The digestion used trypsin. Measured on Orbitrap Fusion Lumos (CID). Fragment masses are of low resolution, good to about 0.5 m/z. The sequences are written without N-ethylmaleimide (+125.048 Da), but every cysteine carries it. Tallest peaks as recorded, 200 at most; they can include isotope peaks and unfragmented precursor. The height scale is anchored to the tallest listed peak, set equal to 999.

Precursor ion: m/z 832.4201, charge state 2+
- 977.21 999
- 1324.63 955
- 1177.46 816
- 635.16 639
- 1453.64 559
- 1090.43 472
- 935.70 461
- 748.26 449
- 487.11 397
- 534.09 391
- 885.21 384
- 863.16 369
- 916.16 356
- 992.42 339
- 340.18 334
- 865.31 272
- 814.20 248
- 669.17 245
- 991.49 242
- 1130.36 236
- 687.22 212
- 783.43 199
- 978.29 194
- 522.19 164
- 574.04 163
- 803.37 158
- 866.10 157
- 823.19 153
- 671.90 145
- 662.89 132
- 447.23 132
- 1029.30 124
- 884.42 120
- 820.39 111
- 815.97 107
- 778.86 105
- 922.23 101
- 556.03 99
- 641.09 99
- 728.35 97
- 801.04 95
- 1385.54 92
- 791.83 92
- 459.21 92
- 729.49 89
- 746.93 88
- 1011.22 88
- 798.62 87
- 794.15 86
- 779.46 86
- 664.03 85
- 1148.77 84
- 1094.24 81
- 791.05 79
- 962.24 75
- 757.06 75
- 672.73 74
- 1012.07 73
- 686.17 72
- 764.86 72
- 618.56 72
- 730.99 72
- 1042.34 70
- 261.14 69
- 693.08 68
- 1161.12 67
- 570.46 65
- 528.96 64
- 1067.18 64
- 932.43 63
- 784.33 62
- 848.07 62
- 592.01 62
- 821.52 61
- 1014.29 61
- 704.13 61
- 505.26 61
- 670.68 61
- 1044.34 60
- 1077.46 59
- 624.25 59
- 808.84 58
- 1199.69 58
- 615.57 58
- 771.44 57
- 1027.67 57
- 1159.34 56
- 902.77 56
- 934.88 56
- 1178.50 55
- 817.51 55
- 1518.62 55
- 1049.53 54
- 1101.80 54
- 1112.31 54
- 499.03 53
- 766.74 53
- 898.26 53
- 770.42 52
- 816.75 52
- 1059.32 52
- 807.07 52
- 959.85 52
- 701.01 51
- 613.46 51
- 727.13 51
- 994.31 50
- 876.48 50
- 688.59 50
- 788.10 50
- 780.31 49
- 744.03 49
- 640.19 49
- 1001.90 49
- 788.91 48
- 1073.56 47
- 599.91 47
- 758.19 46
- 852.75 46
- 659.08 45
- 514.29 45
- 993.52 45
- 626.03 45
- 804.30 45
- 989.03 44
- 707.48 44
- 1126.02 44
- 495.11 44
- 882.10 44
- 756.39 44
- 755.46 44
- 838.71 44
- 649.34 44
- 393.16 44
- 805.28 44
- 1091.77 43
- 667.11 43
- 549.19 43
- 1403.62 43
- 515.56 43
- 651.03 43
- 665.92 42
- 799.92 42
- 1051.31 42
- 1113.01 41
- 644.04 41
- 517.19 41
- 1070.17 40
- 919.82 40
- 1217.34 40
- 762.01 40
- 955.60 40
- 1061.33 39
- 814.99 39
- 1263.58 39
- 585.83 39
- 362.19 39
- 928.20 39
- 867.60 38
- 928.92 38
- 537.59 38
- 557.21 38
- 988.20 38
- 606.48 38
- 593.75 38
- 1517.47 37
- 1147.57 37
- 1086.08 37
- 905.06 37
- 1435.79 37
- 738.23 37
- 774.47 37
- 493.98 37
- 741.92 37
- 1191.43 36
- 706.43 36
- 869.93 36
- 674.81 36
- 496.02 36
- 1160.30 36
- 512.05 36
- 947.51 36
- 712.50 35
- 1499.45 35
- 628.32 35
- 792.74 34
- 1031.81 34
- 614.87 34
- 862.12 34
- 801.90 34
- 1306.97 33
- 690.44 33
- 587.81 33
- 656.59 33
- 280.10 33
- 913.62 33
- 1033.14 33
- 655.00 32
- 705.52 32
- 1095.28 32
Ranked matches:
1. PLEFSINDITSWNK (prob. 99%)
Modifications: none; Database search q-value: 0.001; Precursor neutral mass: 1662.826 Da; Residues whose order the peaks leave open: P1-L2, N13-K14
Annotation:
261.14	y(2)
340.18	b(3)
447.23	y(3)
459.21	a(4)
487.11	b(4)
534.09	y(4)
556.03	b(5)-H2O
557.21	b(5)-H2O isotope
574.04	b(5)
635.16	y(5)
662.89	y(11)++
669.17	b(6)-H2O
687.22	b(6)
748.26	y(6)
801.04	b(7)
801.90	b(7) isotope
823.19	precursor-H2O++
863.16	y(7)
898.26	b(8)-H2O
916.16	b(8)
977.21	y(8)
978.29	y(8) isotope
1029.30	b(9)
1090.43	y(9)
1130.36	b(10)
1177.46	y(10)
1178.50	y(10) isotope
1324.63	y(11)
1385.54	b(12)-H2O
1403.62	b(12)
1453.64	y(12)